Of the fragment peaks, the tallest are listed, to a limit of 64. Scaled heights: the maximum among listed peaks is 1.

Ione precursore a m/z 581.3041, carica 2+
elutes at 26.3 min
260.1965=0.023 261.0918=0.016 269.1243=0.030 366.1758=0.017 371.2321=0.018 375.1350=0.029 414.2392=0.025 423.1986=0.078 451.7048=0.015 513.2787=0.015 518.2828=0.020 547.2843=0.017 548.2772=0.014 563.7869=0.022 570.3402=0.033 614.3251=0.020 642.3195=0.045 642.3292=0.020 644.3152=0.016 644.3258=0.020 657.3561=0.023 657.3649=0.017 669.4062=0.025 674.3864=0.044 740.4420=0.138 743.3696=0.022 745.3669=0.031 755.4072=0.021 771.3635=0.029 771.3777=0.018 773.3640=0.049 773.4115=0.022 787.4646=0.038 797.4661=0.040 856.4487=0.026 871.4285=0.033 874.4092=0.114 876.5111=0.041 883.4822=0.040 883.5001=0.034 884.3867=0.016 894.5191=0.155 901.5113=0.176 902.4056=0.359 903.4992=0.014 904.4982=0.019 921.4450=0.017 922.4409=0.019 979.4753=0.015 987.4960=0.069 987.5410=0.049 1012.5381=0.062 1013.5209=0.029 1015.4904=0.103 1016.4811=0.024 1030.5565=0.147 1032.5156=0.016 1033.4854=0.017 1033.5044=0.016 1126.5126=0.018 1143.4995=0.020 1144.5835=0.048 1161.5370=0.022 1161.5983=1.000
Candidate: MENLREELK
Certainty: 99%
Lower-ranked matches: nothing close
Modified residues: none
Formula: C48H84N14O17S
Theoretical neutral mass: 1160.5860 Da
Error: +6.6 ppm
Share of listed intensity explained: 66%
Backbone bonds with an ion: 8 of 8
Observed mass: 1160.594 Da
Fragment annotation: precursor = 1161.5983; b7 = 902.4056; y7 = 901.5113; y8 = 1030.5565; a7 = 874.4092; b8 = 1015.4904; a8 = 987.4960; y8-H2O = 1012.5381; b6 = 773.3640; y5 = 674.3864; y6 = 787.4646; y7-H2O = 883.5001; a6 = 745.3669; y8-NH3 = 1013.5209; b3 = 375.1350; y2 = 260.1965; y5-NH3 = 657.3561; y4 = 518.2828; y3-H2O = 371.2321; b2 = 261.0918; b5 = 644.3152; b7-H2O = 884.3867; int(ENLR) = 513.2787; b7^2 = 451.7048

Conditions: The sample derives from Chryseobacterium nematophagum. Experimental condition: material: culture supernatant (secreted proteins); time: overnight culture; extract: TCA precipitation. Digestion was done with trypsin. The mass spectrometer used for acquisition was timsTOF HT.